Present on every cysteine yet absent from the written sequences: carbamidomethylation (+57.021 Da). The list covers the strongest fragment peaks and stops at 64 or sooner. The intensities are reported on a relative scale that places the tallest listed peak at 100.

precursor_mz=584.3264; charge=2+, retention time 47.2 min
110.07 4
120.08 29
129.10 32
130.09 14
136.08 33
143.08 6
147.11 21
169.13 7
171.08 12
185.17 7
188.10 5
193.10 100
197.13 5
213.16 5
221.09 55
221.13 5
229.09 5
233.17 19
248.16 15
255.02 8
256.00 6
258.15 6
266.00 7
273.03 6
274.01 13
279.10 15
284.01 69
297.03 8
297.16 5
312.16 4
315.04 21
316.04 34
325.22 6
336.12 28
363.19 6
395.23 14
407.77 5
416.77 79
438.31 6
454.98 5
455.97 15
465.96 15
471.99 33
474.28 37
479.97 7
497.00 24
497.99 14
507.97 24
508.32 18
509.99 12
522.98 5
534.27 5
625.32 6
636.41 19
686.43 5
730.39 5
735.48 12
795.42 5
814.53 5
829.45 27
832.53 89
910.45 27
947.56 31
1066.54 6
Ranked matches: {"GYDPVKLFTK": "99%"}
Modifications: none
Explained intensity: 58%
Protein's organism: Homo sapiens
Ions assigned: 147.11 (y1) | 248.16 (y2) | 395.23 (y3) | 508.32 (y4) | 636.41 (y5) | 735.48 (y6) | 832.53 (y7) | 416.77 (y7++) | 947.56 (y8) | 474.28 (y8++) | 221.09 (b2) | 336.12 (b3) | 129.10 (y1-H2O) | 130.09 (y1-NH3) | 814.53 (y7-H2O) | 407.77 (y7-H2O++) | 193.10 (a2) | 169.13 (PV-CO internal) | 197.13 (PV internal) | 279.10 (YD internal) | 312.16 (DPV internal) | 325.22 (PVK internal) | 438.31 (PVKL internal) | 686.43 (PVKLFT internal) | 120.08 (immonium F) | 136.08 (immonium Y)

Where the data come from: Biological source: Homo sapiens. For these spectra the fragmentation method was HCD.